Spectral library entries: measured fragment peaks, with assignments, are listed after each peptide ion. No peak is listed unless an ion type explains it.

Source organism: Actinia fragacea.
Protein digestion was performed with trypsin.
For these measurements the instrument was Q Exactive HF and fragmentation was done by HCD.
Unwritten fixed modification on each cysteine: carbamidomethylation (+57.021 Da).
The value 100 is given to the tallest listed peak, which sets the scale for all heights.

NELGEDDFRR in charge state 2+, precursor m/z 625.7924
102.056:19 immonium E, 112.087:16 immonium R-NH3, 175.119:70 y1, 216.098:54 a2, 226.083:23 b2-H2O
244.093:100 b2, 354.675:10 y5^2, 357.177:28 b3, 447.707:13 y7^2, 478.289:36 y3
504.249:78 y8^2, 593.316:24 y4, 616.786:16 p-H2O^2, 617.280:72 p-NH3^2, 691.316:15 y5-NH3
820.358:13 y6-NH3, 877.380:45 y7-NH3, 894.406:17 y7, 990.469:25 y8-NH3, 1007.492:10 y8
1076.462:13 b9
Conf.: high